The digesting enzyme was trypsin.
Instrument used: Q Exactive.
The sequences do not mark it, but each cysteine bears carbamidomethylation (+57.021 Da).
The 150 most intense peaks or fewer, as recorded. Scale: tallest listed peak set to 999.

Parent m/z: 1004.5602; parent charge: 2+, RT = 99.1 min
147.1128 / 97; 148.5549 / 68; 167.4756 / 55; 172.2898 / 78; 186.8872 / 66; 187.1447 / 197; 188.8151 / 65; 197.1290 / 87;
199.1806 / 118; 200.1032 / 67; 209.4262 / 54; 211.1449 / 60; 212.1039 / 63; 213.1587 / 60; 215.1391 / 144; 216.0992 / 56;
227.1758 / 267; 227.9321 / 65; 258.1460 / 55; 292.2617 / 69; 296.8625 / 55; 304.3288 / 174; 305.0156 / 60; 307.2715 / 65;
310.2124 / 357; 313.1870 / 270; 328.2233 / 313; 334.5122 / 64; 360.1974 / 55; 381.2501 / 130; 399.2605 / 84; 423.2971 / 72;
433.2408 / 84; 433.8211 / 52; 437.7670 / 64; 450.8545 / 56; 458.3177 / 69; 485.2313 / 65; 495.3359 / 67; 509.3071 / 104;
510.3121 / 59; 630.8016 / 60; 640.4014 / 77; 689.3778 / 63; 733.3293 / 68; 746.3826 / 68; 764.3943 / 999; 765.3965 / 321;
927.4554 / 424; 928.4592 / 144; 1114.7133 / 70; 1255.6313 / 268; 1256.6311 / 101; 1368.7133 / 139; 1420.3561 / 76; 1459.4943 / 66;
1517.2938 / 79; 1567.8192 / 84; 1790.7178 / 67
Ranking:
1. LITIAQLSQLYPSFQSAK (prob. 0.99)
Modifications: none | Molecular formula: C93H150N22O27 | Precursor mass error: +0.9 ppm | Backbone bonds with an ion: 9 of 17 | Precursor neutral mass: 2007.106 Da
Marked peaks: y7 at 764.3943, y8 at 927.4554, b3-H2O at 310.2124, y7 M+1 at 765.3965, b3 at 328.2233, internal IAQ at 313.1870, y11 at 1255.6313, b2 at 227.1758, internal IT-CO at 187.1447, internal IT at 215.1391, y8 M+1 at 928.4592, y12 at 1368.7133, a2 at 199.1806, y11 M+1 at 1256.6311, y1 at 147.1128, internal IT-H2O at 197.1290, internal ITIA at 399.2605, y4 at 433.2408, y14 at 1567.8192, b6 at 640.4014, b4-H2O at 423.2971, y7-H2O at 746.3826, internal AQ at 200.1032, internal SQ at 216.0992